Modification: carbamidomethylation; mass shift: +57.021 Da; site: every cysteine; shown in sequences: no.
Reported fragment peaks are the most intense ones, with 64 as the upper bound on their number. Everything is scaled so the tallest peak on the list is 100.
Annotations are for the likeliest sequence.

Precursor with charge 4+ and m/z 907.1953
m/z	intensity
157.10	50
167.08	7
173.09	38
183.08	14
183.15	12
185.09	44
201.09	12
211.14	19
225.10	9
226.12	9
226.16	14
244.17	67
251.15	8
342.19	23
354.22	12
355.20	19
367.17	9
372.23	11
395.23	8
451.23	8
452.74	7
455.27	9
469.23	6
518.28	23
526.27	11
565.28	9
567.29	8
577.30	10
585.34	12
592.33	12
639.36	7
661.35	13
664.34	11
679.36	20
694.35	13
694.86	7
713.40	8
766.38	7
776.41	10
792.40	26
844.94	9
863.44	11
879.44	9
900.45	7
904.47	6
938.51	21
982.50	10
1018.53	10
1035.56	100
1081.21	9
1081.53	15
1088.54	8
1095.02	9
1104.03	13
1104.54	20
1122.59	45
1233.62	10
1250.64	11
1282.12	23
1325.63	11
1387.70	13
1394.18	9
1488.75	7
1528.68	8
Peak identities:
| m/z | ion |
|---|---|
| 244.17 | y2 +PK |
| 372.23 | y3 +Q |
| 585.34 | y5 +NV |
| 713.40 | y6 +Q |
| 938.51 | y8 +PQ |
| 1035.56 | y9 +P |
| 518.28 | y9^2 |
| 1122.59 | y10 +S |
| 1250.64 | y11 +Q |
| 1387.70 | y12 +H |
| 694.35 | y12^2 |
| 1488.75 | y13 +T |
| 844.94 | y15^2 +SL |
| 982.50 | y17^2 +FQ |
| 1104.03 | y19^2 +S[+27.9949]Q |
| 1282.12 | y22^2 +PQM |
| 1325.63 | y23^2 +S |
| 1394.18 | y24^2 +H |
| 1081.21 | y28^3 |
| 201.09 | b2 +EA |
| 226.16 | y2-H2O |
| 354.22 | y3-H2O |
| 355.20 | y3-NH3 |
| 1018.53 | y9-NH3 |
| 900.45 | y16-NH3^2 |
| 183.08 | b2-H2O |
| 367.17 | b4-H2O |
| 577.30 | b6-H2O |
| 173.09 | a2 |
| 157.10 | PS-CO internal |
| 167.08 | PS-H2O internal |
| 183.15 | PL-CO internal |
| 185.09 | PS internal |
| 211.14 | PL internal |
| 225.10 | HS internal |
| 226.12 | PQ internal |
| 251.15 | IH internal |
| 342.19 | PLM internal |
| 395.23 | PSPL internal |
| 451.23 | PPQQ internal |
| 455.27 | PLMI internal |
| 469.23 | MIHS internal |
| 526.27 | PSPLM internal |
| 565.28 | PPQQN internal |
| 567.29 | PQQNV internal |
| 592.33 | PLMIH internal |
| 639.36 | PSPLMI internal |
| 664.34 | PPQQNV internal |
| 679.36 | PLMIHS internal |
| 1104.54 | y19^2 13C |
Call: EAPSPLMIHSPQMS[+27.9949]QFQSLTHQSPPQQNVQPK [fair, 80%]

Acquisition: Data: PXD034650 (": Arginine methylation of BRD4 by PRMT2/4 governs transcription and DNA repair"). The sample originates from Homo sapiens. Experimental condition: strain: HEK293T; material: Myc-BRD4 immunoprecipitate gel band; genotype: overexpression of Myc-BRD4. Digestion protease: trypsin. Acquired on Orbitrap Fusion Lumos with HCD.